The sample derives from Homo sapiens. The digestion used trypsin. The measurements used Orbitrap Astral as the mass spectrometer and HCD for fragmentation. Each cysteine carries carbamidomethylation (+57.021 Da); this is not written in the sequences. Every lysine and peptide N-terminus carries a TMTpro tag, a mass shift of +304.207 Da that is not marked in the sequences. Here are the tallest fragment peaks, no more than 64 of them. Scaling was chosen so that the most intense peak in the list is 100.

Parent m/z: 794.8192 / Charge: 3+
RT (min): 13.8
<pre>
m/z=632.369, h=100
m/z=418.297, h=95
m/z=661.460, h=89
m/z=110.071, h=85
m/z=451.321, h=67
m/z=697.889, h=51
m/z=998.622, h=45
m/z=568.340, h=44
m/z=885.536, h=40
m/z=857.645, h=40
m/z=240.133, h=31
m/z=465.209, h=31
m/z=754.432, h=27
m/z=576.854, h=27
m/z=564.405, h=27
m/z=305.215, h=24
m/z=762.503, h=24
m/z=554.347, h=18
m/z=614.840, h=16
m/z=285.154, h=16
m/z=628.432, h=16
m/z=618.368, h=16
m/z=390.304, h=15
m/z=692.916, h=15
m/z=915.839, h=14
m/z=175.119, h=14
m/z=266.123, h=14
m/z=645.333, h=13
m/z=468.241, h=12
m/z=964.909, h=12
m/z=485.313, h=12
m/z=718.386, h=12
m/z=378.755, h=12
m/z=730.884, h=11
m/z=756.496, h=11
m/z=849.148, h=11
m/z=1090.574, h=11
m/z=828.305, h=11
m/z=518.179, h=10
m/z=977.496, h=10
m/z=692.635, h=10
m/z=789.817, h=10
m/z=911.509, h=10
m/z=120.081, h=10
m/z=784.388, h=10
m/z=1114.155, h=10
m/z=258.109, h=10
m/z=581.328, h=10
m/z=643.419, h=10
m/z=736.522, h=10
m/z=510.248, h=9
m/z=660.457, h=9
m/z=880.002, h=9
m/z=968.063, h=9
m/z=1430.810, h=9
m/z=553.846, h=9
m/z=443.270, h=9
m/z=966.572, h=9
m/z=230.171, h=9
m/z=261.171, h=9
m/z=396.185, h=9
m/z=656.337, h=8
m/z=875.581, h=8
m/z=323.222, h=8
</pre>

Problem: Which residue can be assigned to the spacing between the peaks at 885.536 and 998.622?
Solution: Measured gap 113.086 versus residue mass 113.084: a match to leucine or isoleucine (L/I).

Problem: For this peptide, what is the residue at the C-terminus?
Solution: That is lysine (K).

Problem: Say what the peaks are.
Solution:
| m/z | ion |
|---|---|
| 451.32 | y1 +K |
| 564.41 | y2 +I |
| 661.46 | y3 +P |
| 762.50 | y4 +T |
| 875.58 | y5 +L |
| 692.92 | y9 2+ |
| 418.30 | b1 +I |
| 628.43 | b3 +PL |
| 756.50 | b4 +Q |
| 885.54 | b5 +E |
| 998.62 | b6 +L |
| 568.34 | b7 2+ +H |
| 632.37 | b8 2+ +Q |
| 697.89 | b9 2+ +M |
| 754.43 | b10 2+ +I |
| 966.57 | b14 2+ |
| 390.30 | a1 |
| 258.11 | QE internal |
| 266.12 | HQ internal |
| 468.24 | PLQE internal |
| 510.25 | LHQM internal |
| 581.33 | PLQEL internal |
| 718.39 | PLQELH internal |
| 110.07 | imm. H |
| 305.22 | cleaved tag |

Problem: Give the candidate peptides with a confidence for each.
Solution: IPLQELHQMILTPIK - 0.99